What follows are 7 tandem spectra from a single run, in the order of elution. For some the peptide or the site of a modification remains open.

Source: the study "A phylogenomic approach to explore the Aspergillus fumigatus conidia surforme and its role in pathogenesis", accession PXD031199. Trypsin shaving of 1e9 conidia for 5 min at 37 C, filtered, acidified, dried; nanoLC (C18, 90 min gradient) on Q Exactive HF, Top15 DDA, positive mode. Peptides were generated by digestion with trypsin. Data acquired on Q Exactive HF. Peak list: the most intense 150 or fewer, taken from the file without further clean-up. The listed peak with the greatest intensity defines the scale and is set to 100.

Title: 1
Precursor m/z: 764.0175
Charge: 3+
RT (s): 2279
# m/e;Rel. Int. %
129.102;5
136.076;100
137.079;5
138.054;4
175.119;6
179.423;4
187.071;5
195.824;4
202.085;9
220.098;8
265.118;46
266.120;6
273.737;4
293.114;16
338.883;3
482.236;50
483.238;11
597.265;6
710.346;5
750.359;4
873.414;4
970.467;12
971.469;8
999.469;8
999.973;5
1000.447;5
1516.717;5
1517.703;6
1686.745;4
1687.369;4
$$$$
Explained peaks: 136.076 immonium Y; 137.079 immonium Y iso1; 175.119 y(1); 187.071 int EG; 265.118 a(2); 266.120 a(2) iso1; 293.114 b(2); 482.236 y(4); 483.238 y(4) iso1; 597.265 y(5); 710.346 y(6); 873.414 y(7); 970.467 y(8); 971.469 y(8) iso1; 999.469 y(18)^2; 999.973 y(18)^2 iso1
Top candidate: YEGGETSQRPSQPYIDYGSR
Posterior probability: 90%
Formula: C98H144N28O36; Specificity: one end was not made by the enzyme

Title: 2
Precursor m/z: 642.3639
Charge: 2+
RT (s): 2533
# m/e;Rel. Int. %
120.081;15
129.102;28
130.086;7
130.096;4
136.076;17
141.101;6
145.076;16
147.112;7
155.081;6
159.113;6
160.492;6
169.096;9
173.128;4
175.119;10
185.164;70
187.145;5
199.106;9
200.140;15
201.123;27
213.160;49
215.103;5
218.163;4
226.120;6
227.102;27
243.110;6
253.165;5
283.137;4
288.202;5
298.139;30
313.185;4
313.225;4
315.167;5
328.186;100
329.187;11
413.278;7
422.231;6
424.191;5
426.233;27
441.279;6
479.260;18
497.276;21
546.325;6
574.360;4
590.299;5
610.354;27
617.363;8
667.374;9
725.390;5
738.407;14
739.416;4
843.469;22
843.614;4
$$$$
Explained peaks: 185.164 a(2); 199.106 int PE-CO; 200.140 int AK; 213.160 b(2); 215.103 int VD; 227.102 int PE; 298.139 int PEA; 313.185 int ALGA; 313.225 int KAL; 328.186 b(3); 329.187 b(3) iso1; 413.278 a(4); 422.231 y(9)^2; 426.233 int PEAK; 441.279 b(4); 497.276 int PEAKA; 546.325 y(6); 610.354 int PEAKAL; 617.363 y(7); 667.374 b(6); 738.407 b(7); 739.416 b(7) iso1; 843.469 y(9)
Top candidate: IVDIPEAKALGAS
Posterior probability: 50%

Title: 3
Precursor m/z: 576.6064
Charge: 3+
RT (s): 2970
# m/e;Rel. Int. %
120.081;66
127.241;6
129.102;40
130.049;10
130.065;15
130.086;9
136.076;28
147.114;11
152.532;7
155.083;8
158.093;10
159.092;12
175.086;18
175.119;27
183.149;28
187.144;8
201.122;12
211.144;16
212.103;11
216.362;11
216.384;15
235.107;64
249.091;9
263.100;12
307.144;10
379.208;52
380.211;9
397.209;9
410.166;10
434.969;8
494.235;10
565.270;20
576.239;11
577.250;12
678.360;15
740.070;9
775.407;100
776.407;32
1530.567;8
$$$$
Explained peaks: 120.081 immonium F; 158.093 y(1)-NH3; 175.119 y(1); 183.149 int PL-CO; 211.144 int PL; 235.107 a(2); 249.091 int TM[+15.9949]; 263.100 b(2); 379.208 y(3); 380.211 y(3) iso1; 397.209 int PLAD; 494.235 y(4); 565.270 y(5); 678.360 y(6); 775.407 y(7); 776.407 y(7) iso1
Top candidate: DFQSGATM[+15.9949]VPLADFGR
Posterior probability: 90%
Formula: C75H114N20O25S; Specificity: one end was not made by the enzyme

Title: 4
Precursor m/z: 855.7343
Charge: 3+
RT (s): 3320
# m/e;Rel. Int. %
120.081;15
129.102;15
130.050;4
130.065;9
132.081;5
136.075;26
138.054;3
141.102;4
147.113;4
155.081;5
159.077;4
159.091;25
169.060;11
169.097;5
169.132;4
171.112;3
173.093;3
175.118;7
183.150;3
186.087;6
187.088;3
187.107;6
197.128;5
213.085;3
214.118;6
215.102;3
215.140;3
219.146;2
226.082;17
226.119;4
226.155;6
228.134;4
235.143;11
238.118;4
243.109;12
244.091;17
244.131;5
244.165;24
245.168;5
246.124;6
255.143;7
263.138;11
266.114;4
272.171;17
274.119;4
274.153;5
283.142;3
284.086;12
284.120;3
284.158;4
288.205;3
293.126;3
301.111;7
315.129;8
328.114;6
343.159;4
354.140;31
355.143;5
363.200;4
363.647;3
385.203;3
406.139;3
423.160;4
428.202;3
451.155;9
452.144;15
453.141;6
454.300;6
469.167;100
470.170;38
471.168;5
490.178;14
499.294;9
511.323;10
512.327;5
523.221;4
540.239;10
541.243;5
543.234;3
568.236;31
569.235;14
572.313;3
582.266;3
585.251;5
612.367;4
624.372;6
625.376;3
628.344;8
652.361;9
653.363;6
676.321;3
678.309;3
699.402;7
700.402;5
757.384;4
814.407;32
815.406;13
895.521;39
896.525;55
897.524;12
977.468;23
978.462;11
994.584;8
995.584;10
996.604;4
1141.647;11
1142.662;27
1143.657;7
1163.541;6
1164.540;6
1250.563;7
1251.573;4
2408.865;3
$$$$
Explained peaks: 136.075 immonium Y; 159.091 immonium W; 175.118 y(1); 226.119 int GPA; 235.143 a(2); 255.143 y(2)-NH3; 263.138 b(2); 266.114 int EGP-H2O; 272.171 y(2); 284.120 int EGP; 315.129 int NEA; 343.159 int VNE; 499.294 y(4); 582.266 y(9)^2; 628.344 y(5); 676.321 b(6); 757.384 y(6); 814.407 y(7); 815.406 y(7) iso1; 977.468 y(8); 1163.541 y(9); 1164.540 y(9) iso1; 1250.563 y(10); 1251.573 y(10) iso1
Top candidate: VYVNEALGDEGPASWYGEENLPR
Posterior probability: 99%
Formula: C114H165N29O39; Specificity: one end was not made by the enzyme

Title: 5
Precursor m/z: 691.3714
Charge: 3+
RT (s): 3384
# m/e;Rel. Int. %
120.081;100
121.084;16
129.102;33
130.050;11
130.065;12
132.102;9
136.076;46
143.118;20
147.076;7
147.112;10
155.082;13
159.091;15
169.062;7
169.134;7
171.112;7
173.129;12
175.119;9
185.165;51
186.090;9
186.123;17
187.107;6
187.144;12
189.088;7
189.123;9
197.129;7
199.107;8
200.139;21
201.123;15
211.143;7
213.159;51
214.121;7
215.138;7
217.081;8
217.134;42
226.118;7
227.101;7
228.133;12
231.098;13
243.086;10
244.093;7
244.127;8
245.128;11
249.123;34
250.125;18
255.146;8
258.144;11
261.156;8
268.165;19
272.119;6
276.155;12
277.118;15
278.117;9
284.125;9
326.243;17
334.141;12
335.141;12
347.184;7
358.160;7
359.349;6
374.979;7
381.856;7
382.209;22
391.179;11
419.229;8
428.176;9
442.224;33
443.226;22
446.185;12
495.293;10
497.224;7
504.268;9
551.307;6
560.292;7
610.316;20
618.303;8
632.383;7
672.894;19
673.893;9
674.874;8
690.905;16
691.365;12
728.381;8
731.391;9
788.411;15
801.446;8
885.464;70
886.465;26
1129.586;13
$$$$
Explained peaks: 120.081 immonium F; 121.084 immonium F iso1; 129.102 y(1)-H2O; 130.065 y(2)-NH3^2; 147.112 y(1); 185.165 a(2); 213.159 b(2); 258.144 y(2)-H2O; 268.165 int PGL; 276.155 y(2); 326.243 b(3); 358.160 int IDE; 382.209 int PGLN; 391.179 y(3); 443.226 int TPFP; 495.293 int PGLNI; 504.268 y(4); 610.316 int PGLNID; 618.303 y(5); 691.365 precursor^3; 731.391 y(6); 788.411 y(7); 885.464 y(8); 886.465 y(8) iso1; 1129.586 y(10)
Top candidate: IVIATGSEATPFPGLNIDEK
Posterior probability: 99%
Formula: C93H150N22O31; Specificity: one end was not made by the enzyme

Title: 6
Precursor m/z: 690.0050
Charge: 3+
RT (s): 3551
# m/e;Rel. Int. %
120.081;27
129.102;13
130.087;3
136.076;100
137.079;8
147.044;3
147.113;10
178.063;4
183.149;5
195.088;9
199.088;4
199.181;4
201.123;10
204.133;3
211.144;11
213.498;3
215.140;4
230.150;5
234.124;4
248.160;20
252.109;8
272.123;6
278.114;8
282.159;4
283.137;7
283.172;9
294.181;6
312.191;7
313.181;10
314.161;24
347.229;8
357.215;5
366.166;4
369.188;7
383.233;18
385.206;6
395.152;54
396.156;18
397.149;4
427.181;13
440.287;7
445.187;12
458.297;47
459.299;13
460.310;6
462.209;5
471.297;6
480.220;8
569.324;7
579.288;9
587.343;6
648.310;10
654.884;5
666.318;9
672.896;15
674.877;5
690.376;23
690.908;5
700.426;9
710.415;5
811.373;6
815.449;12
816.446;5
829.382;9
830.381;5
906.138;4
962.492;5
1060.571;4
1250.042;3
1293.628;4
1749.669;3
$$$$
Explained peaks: 120.081 immonium F; 129.102 y(1)-H2O; 130.087 y(1)-NH3; 136.076 immonium Y; 137.079 immonium Y iso1; 147.113 y(1); 183.149 int PL-CO; 195.088 b(2); 211.144 int PL; 215.140 int LT; 230.150 y(2)-H2O; 248.160 y(2); 252.109 b(3); 278.114 int YN; 294.181 int PLT-H2O; 312.191 int PLT; 385.206 int GLDV; 440.287 y(4)-H2O; 458.297 y(4); 459.299 y(4) iso1; 462.209 b(5)-H2O; 480.220 b(5); 569.324 y(5)-H2O; 579.288 b(6); 587.343 y(5); 648.310 b(7)-H2O; 666.318 b(7); 700.426 y(6); 811.373 b(8)-H2O; 815.449 y(7); 816.446 y(7) iso1; 829.382 b(8); 830.381 b(8) iso1
Top candidate: GHGLDVSYYNFDIEPLTK
Posterior probability: 99%
Formula: C95H138N22O30; Specificity: one end was not made by the enzyme

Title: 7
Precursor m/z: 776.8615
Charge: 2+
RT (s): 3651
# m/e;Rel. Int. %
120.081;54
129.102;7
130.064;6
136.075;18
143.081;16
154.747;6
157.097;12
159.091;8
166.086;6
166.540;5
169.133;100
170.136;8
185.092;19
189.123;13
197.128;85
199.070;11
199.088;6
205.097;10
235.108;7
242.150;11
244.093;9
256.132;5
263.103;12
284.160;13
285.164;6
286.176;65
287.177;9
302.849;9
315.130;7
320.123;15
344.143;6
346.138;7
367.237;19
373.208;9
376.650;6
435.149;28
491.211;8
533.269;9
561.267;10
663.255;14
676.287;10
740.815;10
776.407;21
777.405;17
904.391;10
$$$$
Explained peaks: 120.081 immonium F; 143.081 b(2); 189.123 y(2); 242.150 b(3); 284.160 int SPV; 285.164 int SPV iso1; 286.176 y(3); 287.177 y(3) iso1; 320.123 int DGF; 344.143 int DLD; 373.208 y(4); 435.149 int DGFD; 491.211 int FDLD; 533.269 a(6); 561.267 b(6); 676.287 b(7); 904.391 b(9)
Top candidate: AAVDGFDLDFESPVA
Posterior probability: 99%
Formula: C70H101N15O25; Specificity: one end was not made by the enzyme